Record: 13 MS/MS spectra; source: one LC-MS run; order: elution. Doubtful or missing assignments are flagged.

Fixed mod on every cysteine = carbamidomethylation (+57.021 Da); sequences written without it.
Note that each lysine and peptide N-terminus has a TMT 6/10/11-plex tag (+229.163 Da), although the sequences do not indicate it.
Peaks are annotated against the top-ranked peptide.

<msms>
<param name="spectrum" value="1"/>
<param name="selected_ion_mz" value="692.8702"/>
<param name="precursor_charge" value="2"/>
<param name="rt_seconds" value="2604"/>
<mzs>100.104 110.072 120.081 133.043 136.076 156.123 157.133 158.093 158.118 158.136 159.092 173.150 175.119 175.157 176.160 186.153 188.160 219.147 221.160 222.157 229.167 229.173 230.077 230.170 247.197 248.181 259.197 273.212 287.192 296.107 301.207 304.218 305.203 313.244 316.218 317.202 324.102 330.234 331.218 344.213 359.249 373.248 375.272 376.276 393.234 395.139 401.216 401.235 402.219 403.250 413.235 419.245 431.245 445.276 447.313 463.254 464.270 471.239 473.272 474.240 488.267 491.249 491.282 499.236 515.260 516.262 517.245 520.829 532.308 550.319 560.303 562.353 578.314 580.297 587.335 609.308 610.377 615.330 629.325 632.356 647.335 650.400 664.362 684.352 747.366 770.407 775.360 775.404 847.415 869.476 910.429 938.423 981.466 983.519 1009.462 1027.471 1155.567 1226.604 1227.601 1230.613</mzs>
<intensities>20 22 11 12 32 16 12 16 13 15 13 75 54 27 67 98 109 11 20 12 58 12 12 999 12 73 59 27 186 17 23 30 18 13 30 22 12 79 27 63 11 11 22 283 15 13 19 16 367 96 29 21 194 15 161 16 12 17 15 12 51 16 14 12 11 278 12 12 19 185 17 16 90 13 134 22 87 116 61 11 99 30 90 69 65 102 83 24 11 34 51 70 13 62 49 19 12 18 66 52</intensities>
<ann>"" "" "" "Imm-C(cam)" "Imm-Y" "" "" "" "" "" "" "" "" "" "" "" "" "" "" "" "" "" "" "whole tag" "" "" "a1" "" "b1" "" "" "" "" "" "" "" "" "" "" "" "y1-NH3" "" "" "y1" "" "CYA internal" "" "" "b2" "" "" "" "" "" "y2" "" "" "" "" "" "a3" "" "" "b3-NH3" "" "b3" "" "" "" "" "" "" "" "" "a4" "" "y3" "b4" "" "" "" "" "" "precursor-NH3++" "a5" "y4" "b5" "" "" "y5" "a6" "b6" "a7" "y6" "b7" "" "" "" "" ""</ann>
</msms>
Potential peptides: {"GDNVCYAK": 0.99}
Molecular formula: C54[13C]8H99N13[15N]2O18S; Theoretical neutral mass: 1383.7222 Da; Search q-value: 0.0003

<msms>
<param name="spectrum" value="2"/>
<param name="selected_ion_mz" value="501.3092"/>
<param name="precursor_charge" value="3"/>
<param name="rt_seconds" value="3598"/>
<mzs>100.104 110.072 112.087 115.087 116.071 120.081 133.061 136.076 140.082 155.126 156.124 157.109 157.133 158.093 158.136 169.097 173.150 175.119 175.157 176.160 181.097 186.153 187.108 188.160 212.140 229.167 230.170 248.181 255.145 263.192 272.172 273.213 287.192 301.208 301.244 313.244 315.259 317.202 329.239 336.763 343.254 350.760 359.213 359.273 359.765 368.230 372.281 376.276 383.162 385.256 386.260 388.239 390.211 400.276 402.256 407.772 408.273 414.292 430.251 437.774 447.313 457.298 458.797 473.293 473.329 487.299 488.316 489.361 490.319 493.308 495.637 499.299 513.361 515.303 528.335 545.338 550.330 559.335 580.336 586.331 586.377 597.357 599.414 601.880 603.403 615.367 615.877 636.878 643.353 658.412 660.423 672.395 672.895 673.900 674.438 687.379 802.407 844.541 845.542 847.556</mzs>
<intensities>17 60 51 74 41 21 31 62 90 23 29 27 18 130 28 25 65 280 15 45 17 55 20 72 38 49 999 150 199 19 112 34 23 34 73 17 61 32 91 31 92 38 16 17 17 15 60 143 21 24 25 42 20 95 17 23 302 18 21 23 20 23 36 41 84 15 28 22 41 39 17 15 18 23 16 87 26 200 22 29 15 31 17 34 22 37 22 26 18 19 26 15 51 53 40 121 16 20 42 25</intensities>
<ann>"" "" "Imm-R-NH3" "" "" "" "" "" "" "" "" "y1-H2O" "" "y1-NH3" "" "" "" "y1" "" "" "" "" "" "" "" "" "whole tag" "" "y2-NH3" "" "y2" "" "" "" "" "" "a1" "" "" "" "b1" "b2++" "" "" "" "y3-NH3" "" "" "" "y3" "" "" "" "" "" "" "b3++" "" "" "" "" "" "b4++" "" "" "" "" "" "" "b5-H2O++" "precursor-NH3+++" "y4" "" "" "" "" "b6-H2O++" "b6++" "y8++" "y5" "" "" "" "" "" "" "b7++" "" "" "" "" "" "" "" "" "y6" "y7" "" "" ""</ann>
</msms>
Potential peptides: {"LKDTSNLPR": 0.99}
Molecular formula: C60[13C]8H118N16[15N]2O19; Theoretical neutral mass: 1500.9030 Da; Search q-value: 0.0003

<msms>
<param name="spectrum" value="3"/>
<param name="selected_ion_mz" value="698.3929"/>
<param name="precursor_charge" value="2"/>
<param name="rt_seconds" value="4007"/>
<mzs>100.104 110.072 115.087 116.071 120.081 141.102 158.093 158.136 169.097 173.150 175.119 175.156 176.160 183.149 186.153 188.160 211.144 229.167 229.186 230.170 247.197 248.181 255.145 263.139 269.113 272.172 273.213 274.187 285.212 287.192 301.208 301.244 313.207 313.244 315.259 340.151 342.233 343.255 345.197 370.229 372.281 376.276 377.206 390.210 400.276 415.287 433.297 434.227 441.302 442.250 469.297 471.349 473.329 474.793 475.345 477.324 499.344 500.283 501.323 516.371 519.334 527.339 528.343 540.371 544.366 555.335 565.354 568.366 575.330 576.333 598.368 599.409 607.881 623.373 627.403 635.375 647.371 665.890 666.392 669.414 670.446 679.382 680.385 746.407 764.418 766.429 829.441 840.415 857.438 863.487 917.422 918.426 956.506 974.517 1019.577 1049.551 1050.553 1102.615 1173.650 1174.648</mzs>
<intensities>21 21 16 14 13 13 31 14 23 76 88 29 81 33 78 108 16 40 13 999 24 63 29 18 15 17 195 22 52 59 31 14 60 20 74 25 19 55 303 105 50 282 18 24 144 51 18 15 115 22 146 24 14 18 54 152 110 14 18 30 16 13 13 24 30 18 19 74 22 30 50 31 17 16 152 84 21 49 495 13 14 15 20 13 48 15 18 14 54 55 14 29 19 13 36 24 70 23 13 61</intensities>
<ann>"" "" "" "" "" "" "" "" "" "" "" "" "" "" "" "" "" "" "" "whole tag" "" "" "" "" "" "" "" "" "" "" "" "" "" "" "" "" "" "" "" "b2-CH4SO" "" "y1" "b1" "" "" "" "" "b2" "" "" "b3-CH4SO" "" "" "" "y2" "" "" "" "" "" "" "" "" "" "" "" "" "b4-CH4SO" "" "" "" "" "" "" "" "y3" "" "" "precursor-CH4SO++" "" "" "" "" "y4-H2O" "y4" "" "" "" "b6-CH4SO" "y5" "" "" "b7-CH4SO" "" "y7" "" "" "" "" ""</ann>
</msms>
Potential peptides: {"M[+15.9949]GVVECVK": 0.90}
Molecular formula: C54[13C]8H108N12[15N]2O17S2; Theoretical neutral mass: 1394.7667 Da; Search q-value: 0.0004
Probable co-eluting peptide: DPLCSDTK, 2+, precursor 697.37. Ions: b2 442.250, y2 477.324, b3 555.335, y4 679.382, b6 917.422, y7 1049.551

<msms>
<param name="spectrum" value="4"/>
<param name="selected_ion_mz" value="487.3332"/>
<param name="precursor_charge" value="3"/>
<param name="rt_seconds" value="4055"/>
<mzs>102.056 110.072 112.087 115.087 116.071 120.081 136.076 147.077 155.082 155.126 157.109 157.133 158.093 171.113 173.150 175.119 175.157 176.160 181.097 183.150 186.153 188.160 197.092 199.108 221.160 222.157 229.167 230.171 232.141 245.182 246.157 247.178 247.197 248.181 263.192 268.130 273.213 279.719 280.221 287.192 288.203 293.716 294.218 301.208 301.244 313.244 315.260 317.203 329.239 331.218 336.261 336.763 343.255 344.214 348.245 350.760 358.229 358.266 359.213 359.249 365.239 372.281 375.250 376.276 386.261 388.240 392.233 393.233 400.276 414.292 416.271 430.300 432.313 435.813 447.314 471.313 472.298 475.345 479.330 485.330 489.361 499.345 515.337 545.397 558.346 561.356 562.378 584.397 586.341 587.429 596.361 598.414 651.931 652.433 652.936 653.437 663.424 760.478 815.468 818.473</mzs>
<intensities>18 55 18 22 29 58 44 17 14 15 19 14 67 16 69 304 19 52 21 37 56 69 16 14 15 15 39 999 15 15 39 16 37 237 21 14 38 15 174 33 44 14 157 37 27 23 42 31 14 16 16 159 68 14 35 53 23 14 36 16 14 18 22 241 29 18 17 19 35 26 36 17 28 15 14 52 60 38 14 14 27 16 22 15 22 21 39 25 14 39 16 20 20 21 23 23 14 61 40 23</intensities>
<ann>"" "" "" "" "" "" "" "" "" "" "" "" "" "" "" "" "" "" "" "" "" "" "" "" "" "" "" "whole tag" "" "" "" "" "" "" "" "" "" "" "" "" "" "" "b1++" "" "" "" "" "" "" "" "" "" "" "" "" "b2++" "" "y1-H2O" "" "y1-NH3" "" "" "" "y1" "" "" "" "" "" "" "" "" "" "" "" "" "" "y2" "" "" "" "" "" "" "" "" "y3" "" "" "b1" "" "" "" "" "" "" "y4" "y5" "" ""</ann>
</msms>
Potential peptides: {"KIPTSVK": 0.45, "KLPTSVK": 0.45}
Leucine and isoleucine cannot be told apart here.

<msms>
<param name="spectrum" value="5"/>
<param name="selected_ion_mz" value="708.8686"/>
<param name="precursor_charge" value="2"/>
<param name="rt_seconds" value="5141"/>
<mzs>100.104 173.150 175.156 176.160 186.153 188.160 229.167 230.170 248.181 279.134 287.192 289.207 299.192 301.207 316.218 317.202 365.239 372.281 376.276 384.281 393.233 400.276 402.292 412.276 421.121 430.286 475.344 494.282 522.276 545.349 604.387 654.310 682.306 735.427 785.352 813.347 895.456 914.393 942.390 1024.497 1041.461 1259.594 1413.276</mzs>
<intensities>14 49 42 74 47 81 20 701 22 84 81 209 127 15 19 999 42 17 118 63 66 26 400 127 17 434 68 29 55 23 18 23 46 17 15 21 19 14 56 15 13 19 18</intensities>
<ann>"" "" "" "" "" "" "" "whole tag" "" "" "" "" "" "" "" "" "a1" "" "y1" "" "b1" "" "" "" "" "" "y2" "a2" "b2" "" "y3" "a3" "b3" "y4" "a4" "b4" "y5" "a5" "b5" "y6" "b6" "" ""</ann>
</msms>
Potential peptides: {"YECMEVK": 0.90}
Molecular formula: C56[13C]8H103N11[15N]2O18S2; Theoretical neutral mass: 1415.7195 Da; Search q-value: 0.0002

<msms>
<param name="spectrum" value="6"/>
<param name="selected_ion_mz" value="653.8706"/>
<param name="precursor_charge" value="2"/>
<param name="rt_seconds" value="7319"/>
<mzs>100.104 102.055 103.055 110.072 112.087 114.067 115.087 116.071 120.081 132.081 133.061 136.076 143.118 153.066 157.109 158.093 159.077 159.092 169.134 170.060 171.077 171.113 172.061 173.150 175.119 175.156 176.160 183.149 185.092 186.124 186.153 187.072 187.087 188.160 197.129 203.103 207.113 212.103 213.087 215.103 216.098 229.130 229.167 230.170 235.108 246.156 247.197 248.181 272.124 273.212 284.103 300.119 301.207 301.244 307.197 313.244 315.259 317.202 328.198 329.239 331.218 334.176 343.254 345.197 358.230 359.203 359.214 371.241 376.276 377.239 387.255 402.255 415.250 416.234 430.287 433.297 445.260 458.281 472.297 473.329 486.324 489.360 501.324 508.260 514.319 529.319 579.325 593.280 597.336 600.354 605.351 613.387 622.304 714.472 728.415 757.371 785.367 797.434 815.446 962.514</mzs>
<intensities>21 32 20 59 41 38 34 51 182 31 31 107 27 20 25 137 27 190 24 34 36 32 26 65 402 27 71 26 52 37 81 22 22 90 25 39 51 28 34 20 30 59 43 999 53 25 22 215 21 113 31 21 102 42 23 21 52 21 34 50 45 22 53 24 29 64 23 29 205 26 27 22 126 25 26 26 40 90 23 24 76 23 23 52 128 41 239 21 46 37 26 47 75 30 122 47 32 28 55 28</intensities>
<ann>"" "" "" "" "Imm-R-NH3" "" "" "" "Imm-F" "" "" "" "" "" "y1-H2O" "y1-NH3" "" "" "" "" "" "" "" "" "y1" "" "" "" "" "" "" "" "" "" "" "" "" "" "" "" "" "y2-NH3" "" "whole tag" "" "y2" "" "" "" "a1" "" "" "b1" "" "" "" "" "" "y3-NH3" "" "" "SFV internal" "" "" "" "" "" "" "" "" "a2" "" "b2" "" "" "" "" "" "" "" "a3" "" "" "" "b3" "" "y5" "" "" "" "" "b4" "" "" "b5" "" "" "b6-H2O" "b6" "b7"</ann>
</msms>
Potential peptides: {"ANVVDSFVAR": 0.99}
Molecular formula: C55[13C]4H96N15[15N]O17; Theoretical neutral mass: 1305.7244 Da; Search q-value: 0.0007

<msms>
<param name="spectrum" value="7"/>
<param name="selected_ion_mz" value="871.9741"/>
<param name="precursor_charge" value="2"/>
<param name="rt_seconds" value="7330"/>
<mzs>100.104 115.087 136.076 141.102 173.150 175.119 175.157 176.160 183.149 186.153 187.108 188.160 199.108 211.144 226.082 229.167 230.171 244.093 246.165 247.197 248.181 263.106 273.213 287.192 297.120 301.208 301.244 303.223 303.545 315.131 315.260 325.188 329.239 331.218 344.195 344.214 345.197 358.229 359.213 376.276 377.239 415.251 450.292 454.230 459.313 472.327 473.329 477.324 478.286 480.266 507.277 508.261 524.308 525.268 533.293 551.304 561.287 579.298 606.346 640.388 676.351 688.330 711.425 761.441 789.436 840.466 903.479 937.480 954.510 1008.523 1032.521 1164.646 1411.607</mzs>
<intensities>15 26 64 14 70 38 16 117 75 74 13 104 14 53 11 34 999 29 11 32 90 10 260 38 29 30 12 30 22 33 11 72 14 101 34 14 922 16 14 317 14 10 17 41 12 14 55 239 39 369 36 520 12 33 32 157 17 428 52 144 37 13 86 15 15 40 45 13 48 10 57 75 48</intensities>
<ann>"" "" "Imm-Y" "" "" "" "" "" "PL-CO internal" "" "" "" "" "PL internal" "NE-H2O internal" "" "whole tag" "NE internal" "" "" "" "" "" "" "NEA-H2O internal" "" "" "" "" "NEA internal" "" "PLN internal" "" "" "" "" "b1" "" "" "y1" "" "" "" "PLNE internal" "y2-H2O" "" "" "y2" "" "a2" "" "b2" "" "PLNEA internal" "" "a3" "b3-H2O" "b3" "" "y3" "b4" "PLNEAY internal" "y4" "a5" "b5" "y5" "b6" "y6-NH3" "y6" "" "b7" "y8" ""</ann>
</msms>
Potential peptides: {"DYAPLNEAYTK": 0.99}
Molecular formula: C74[13C]8H125N15[15N]2O24; Theoretical neutral mass: 1741.9292 Da; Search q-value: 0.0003

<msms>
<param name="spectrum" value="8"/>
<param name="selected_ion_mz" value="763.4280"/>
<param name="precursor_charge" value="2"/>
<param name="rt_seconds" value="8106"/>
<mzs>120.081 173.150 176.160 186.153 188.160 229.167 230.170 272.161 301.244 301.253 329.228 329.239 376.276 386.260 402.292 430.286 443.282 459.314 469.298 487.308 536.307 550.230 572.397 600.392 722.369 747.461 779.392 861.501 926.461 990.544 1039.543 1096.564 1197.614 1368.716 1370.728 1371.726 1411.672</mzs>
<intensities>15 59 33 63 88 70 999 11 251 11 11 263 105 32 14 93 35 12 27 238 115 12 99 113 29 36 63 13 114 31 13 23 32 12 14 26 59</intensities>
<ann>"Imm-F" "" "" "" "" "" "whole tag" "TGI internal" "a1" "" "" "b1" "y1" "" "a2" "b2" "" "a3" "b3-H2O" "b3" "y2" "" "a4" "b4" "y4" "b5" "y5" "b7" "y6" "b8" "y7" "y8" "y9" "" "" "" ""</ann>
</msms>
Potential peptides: {"VTGIFGGECK": 0.99}
Molecular formula: C62[13C]8H114N14[15N]2O19S; Theoretical neutral mass: 1524.8376 Da; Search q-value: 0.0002

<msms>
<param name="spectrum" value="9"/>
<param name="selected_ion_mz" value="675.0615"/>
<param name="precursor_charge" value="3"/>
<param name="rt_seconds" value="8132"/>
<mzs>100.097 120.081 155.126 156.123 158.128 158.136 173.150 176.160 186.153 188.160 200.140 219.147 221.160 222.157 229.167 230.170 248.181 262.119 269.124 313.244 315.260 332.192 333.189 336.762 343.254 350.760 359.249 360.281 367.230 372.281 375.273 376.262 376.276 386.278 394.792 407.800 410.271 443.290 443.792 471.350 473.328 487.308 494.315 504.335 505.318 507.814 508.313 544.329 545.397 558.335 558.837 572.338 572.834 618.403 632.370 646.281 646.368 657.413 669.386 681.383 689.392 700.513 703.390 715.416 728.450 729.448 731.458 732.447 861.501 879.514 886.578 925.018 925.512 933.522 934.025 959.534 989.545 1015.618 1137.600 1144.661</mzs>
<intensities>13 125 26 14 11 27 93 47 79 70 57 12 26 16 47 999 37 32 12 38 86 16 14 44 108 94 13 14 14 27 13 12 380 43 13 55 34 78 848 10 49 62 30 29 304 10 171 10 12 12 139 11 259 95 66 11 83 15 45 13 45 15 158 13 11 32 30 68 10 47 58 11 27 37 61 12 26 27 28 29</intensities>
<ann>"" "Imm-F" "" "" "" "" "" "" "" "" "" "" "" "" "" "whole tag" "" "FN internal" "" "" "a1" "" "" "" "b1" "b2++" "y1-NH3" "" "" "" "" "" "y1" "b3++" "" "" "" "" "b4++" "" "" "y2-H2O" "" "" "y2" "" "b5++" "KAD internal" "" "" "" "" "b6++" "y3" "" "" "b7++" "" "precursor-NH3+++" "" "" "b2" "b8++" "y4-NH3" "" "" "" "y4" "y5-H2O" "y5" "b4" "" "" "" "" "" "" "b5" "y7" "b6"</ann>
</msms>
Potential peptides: {"LKADEEFNIEK": 0.99}
Molecular formula: C83[13C]12H154N17[15N]3O27; Theoretical neutral mass: 2022.1606 Da; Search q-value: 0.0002

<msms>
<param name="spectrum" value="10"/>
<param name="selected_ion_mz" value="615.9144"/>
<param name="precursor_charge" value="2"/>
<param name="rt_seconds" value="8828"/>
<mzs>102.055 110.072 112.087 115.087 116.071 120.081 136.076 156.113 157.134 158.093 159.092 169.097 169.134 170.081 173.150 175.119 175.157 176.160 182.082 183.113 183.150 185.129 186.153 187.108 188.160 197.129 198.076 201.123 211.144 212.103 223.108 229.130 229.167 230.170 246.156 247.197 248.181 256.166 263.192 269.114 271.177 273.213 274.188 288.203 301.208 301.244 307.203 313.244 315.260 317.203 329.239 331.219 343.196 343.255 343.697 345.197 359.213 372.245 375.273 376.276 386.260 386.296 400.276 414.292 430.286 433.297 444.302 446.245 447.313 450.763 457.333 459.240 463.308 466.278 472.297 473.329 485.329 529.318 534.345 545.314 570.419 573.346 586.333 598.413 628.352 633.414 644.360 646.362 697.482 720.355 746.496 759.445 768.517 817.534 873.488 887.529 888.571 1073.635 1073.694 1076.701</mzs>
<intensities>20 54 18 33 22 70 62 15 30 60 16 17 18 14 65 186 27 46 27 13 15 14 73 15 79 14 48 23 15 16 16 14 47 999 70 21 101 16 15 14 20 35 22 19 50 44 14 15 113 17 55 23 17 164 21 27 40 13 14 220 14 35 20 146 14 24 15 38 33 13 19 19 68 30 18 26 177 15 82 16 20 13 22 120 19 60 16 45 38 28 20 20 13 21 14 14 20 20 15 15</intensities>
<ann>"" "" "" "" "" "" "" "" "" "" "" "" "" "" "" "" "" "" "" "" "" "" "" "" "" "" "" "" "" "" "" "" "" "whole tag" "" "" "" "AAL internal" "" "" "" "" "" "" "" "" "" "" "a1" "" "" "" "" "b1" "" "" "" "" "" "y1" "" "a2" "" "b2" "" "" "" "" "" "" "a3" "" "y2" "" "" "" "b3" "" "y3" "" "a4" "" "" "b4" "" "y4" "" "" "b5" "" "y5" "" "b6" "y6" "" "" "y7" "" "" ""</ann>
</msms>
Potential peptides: {"LAALVASK": 0.99}
Molecular formula: C51[13C]8H105N11[15N]2O14; Theoretical neutral mass: 1229.8113 Da; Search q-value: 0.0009

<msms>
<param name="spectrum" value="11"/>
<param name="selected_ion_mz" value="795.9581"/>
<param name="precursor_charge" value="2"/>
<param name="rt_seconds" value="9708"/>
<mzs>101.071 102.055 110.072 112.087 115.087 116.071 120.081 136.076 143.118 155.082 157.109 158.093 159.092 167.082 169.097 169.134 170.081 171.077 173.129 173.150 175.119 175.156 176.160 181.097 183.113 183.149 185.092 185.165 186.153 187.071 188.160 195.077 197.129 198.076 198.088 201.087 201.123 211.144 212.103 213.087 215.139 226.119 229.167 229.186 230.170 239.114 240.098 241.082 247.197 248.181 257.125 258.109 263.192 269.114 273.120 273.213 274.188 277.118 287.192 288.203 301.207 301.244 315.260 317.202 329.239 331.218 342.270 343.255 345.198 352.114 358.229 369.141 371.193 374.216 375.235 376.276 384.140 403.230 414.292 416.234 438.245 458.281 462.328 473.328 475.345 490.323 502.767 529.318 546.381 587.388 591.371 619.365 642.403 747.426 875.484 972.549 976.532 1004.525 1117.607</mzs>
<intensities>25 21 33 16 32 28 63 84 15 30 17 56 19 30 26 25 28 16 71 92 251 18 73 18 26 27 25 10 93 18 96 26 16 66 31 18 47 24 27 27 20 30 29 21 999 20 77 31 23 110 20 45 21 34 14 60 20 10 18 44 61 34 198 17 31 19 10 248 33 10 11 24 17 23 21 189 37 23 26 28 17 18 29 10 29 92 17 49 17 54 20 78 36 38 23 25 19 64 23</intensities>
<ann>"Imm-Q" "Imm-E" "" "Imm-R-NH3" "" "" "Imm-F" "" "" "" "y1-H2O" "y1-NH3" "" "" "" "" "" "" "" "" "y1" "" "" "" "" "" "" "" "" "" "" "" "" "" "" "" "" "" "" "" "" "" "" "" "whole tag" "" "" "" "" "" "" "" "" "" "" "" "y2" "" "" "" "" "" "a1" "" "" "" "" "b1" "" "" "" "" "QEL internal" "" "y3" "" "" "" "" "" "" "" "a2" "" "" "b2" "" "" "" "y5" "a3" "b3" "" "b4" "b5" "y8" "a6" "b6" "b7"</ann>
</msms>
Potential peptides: {"LFEQQELVTVR": 0.99}
Molecular formula: C69[13C]4H120N17[15N]O21; Theoretical neutral mass: 1589.8980 Da; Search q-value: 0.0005

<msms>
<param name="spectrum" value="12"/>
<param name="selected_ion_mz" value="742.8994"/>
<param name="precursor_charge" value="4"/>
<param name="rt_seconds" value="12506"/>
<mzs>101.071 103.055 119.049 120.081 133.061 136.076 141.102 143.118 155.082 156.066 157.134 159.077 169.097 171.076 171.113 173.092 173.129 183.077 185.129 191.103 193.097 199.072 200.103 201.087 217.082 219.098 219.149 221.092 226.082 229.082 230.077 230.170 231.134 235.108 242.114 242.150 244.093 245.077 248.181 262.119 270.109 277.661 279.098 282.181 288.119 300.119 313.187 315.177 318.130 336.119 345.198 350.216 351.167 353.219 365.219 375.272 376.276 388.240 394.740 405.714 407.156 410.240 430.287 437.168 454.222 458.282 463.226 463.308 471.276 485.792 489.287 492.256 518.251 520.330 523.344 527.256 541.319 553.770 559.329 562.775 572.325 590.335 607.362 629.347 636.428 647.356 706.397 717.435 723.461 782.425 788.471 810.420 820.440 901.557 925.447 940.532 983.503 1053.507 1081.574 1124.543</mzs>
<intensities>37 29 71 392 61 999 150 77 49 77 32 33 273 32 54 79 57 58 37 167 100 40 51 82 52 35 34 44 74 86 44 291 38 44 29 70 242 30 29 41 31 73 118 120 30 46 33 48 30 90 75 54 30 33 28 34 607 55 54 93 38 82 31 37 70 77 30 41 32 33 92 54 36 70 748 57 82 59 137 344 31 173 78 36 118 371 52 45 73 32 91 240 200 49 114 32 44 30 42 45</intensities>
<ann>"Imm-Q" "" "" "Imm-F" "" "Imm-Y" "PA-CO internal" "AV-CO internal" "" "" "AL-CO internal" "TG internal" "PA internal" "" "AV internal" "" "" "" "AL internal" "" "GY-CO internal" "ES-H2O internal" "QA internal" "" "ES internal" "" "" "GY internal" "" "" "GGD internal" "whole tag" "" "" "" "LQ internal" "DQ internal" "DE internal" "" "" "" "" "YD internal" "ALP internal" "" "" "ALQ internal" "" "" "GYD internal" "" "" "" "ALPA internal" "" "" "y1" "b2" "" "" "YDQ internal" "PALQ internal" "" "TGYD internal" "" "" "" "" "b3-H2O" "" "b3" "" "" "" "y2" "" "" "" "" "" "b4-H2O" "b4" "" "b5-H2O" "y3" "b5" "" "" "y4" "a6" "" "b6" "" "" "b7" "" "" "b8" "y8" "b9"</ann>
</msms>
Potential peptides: {"GTTTGYDQAVALPALQAGGDESLFK": 0.99}
Molecular formula: C126[13C]8H212N30[15N]2O43; Theoretical neutral mass: 2967.5595 Da; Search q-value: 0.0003

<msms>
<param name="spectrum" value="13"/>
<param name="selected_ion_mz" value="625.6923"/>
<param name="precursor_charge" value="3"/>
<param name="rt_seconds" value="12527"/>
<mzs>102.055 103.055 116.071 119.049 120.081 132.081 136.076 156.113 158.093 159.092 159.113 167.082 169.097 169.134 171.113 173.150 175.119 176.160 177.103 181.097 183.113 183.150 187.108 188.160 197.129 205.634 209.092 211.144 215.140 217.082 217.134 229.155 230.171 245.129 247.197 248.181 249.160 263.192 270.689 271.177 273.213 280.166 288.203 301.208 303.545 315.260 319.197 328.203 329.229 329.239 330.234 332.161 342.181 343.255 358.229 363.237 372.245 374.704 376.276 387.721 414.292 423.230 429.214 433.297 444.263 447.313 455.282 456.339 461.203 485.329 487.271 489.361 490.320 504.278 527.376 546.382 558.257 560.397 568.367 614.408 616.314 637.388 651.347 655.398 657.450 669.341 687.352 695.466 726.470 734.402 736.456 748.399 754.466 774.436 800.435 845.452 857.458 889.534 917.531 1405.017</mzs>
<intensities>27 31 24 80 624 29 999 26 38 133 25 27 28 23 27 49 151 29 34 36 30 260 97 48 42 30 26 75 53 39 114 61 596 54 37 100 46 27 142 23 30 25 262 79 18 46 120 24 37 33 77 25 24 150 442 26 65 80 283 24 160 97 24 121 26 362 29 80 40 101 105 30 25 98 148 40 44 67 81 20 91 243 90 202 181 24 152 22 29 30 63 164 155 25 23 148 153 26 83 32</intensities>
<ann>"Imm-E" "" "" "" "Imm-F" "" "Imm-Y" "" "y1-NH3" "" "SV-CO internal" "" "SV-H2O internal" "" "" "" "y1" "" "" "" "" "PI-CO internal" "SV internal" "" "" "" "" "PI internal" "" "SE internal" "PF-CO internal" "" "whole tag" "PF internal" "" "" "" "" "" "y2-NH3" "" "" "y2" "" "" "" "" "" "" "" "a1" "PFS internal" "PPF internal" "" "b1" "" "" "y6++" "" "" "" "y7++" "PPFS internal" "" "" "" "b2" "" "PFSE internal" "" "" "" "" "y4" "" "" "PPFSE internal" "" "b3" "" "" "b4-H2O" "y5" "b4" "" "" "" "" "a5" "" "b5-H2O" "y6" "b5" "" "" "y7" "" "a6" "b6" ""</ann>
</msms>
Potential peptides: {"QPISVYIPPFSEIR": 0.99}
Molecular formula: C86[13C]4H140N19[15N]O23; Theoretical neutral mass: 1874.0505 Da; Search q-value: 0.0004

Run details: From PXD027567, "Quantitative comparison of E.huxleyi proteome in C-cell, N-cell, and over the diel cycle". Organism of origin: Emiliania huxleyi. The enzyme used for digestion was trypsin. Tandem mass spectra were obtained on Q Exactive HF by means of HCD fragmentation.